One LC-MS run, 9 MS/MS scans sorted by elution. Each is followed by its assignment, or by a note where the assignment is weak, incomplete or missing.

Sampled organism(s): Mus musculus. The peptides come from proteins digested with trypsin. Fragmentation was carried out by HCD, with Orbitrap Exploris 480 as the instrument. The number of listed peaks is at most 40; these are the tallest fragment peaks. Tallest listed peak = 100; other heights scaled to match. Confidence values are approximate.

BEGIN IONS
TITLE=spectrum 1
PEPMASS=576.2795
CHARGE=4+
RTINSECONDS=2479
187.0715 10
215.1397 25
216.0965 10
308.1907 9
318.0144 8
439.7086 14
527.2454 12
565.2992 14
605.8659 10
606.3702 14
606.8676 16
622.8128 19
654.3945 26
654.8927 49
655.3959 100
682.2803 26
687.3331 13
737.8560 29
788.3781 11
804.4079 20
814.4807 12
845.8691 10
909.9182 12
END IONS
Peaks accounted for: 814.4807 y7, 565.2992 y10^2 +GEE, 622.8128 y11^2 +D, 687.3331 y12^2 +E, 737.8560 y13^2 +T, 788.3781 y14^2 +T, 909.9182 y17^2 +GAD, 215.1397 a2
ID: LEGALGADTTEDGEEKGPEKQK
Confidence: 0.90
Other candidates: none in contention
Theoretical neutral mass: 2301.0972 Da; Error: -3.6 ppm; Bonds covered: 7 of 21; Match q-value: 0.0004; Order taken from the database: L1-L5, G6-D8, G13-E15, K16-K22

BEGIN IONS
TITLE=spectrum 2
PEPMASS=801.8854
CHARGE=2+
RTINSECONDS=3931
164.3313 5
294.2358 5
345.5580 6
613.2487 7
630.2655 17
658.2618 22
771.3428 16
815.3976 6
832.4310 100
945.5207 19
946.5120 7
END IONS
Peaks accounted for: 832.4310 y8, 945.5207 y9 +I, 658.2618 b5, 771.3428 b6 +I, 815.3976 y8-NH3, 630.2655 a5
ID: YNDQHIPGSPFTAR
Confidence: 0.60
Other candidates: none in contention

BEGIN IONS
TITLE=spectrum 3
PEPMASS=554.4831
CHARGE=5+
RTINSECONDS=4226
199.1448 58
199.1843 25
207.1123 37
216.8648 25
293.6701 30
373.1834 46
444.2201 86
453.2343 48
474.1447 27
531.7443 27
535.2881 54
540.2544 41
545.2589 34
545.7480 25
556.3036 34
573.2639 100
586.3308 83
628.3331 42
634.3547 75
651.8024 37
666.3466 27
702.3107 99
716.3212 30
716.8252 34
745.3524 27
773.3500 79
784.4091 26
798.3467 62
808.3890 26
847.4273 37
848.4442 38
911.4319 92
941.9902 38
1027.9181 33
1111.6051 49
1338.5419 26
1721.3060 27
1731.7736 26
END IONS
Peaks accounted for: 1111.6051 y11, 556.3036 y11^2, 941.9902 y18^2, 628.3331 y18^3, 373.1834 b3 +RSE, 444.2201 b4 +A, 573.2639 b5 +E, 702.3107 b6 +E, 773.3500 b7 +A, 745.3524 a7
ID: RSEAEEAITSFNGHKPPGSSEPITVK
Confidence: 0.90
Other candidates: none in contention
Theoretical neutral mass: 2767.3777 Da; Error: +0.5 ppm; Bonds covered: 7 of 25; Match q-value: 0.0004; Order taken from the database: R1-E3, T9-K15, P16-K26

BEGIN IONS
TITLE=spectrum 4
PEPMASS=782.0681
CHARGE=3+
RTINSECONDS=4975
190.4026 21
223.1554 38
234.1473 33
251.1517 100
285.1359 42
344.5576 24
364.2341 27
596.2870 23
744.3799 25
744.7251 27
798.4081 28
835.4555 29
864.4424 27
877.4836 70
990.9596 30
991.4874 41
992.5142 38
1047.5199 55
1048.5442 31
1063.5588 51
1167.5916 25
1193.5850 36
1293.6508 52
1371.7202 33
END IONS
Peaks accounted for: 877.4836 y7, 992.5142 y8 +D, 1063.5588 y9 +A, 1293.6508 y11 +TE, 1047.5199 y19^2, 251.1517 b2 +LH, 364.2341 b3 +L, 223.1554 a2
ID: LHLGSTQNSLTEADFQELGRK
Confidence: 0.90
Other candidates: none in contention
Theoretical neutral mass: 2343.1819 Da; Error: +0.2 ppm; Bonds covered: 6 of 20; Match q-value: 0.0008; Order taken from the database: L1-H2, G4-L10, T11-E12, F15-K21

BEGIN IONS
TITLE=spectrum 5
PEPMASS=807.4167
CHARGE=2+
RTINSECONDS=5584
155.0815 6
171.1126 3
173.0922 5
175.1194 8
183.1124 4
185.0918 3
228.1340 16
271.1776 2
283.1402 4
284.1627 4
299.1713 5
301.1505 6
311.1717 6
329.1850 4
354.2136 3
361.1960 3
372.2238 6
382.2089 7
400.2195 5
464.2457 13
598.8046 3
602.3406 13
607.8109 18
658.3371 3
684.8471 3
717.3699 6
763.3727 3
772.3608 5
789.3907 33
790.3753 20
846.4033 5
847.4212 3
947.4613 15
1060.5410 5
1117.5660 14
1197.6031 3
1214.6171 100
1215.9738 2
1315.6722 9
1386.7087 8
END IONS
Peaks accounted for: 175.1194 y1 +R, 361.1960 y2 +W, 602.3406 y4 +QL, 717.3699 y5 +D, 846.4033 y6 +E, 947.4613 y7 +T, 1060.5410 y8 +L, 1117.5660 y9 +G, 1214.6171 y10 +P, 607.8109 y10^2, 1315.6722 y11 +T, 658.3371 y11^2, 1386.7087 y12 +A, 228.1340 b3 +AGV, 299.1713 b4 +A, 400.2195 b5 +T, 1197.6031 y10-NH3, 598.8046 y10-H2O^2, 684.8471 y12-H2O^2, 382.2089 b5-H2O, 271.1776 a4, 372.2238 a5, 155.0815 int. PG, 171.1126 int. VA, 173.0922 int. AT, 329.1850 int. GVAT
ID: AGVATPGLTEDQLWR
Confidence: 0.99
Other candidates: none in contention
Theoretical neutral mass: 1612.8209 Da; Error: -1.3 ppm; Bonds covered: 11 of 14; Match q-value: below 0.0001; Order taken from the database: A1-V3, Q12-L13

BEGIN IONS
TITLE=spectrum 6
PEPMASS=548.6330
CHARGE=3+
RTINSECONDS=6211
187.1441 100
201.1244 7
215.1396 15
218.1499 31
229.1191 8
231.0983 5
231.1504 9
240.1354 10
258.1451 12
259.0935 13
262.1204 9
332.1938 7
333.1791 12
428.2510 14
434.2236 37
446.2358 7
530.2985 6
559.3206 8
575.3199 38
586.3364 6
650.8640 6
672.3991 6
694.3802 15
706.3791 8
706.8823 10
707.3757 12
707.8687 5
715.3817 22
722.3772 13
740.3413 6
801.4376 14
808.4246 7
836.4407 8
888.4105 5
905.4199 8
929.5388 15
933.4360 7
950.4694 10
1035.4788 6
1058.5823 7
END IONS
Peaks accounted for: 332.1938 y3 +GQK, 446.2358 y4 +N, 559.3206 y5 +L, 672.3991 y6 +L, 801.4376 y7 +E, 929.5388 y8 +K, 1058.5823 y9 +E, 586.3364 y10^2 +L, 650.8640 y11^2 +E, 715.3817 y12^2 +E, 215.1396 b2 +TI, 258.1451 y2-NH3, 706.3791 y12-H2O^2, 187.1441 a2, 231.0983 int. EE-CO, 259.0935 int. EE, 706.8823 y12-H2O^2 iso1
ID: TIEELEKELLNGQK
Confidence: 0.99
Other candidates: none in contention
Theoretical neutral mass: 1642.8778 Da; Error: -0.4 ppm; Bonds covered: 10 of 13; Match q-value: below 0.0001; Order taken from the database: T1-I2, G12-K14
Further peaks fit a co-eluting peptide: KEVAFFNNFLTDAK/3 at m/z 548.62, with 218.1499 y2, 333.1791 y3, 428.2510 b4, 434.2236 y4, 575.3199 b5, 694.3802 y6, 808.4246 y7, 950.4694 b8

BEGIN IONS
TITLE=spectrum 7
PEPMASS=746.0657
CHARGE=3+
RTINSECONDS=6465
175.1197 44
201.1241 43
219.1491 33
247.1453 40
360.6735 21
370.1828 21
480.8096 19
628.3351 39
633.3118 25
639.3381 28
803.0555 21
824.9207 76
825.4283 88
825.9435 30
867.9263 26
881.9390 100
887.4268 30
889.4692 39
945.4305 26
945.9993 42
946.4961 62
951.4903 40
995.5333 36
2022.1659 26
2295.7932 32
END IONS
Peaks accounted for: 175.1197 y1 +R, 360.6735 y5^2, 824.9207 y13^2, 881.9390 y14^2 +N, 945.9993 y15^2 +K, 995.5333 y16^2 +V, 247.1453 b2 +VF, 945.4305 y7-NH3, 219.1491 a2, 201.1241 int. SL, 825.4283 y13^2 iso1, 946.4961 y15^2 iso1
ID: VFVKNPESLFLLEEMRER
Confidence: 0.90
Other candidates: none in contention
Theoretical neutral mass: 2235.1722 Da; Error: +1.4 ppm; Bonds covered: 6 of 17; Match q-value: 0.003; Order taken from the database: V1-F2, P6-E13, E14-E17

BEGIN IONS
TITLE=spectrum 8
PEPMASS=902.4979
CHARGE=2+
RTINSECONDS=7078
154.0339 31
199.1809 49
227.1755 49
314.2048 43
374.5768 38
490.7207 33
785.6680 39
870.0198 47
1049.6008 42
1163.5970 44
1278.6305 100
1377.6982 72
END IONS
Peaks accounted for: 1163.5970 y10, 1278.6305 y11 +D, 1377.6982 y12 +V, 227.1755 b2 +LL, 314.2048 b3 +S, 199.1809 a2
ID: LLSLVDDEAFIRDVAK
Confidence: 0.90
Other candidates: none in contention
Theoretical neutral mass: 1802.9778 Da; Error: +1.9 ppm; Bonds covered: 5 of 15; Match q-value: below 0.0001; Order taken from the database: D7-K16

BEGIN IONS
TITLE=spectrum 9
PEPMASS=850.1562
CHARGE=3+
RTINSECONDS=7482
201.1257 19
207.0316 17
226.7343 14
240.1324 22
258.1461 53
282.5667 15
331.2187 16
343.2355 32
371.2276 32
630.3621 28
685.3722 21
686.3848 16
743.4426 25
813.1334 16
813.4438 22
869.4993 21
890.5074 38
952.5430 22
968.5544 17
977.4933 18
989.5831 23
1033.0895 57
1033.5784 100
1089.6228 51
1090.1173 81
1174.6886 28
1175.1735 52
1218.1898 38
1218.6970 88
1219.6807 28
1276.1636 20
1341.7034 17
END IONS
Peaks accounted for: 630.3621 y5, 743.4426 y6 +L, 890.5074 y7 +F, 989.5831 y8 +V, 1033.0895 y17^2, 1089.6228 y18^2 +I, 1174.6886 y20^2 +GL, 1218.1898 y21^2 +S, 201.1257 b2 +IS, 258.1461 b3 +G, 371.2276 b4 +L, 240.1324 b3-H2O, 343.2355 a4, 1090.1173 y18^2 iso1, 1218.6970 y21^2 iso1
ID: ISGLIYEETRGVLKVFLENVIR
Confidence: 0.90
Other candidates: none in contention
Theoretical neutral mass: 2547.4425 Da; Error: +1.7 ppm; Bonds covered: 9 of 21; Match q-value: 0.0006; Order taken from the database: Y6-K14, E18-R22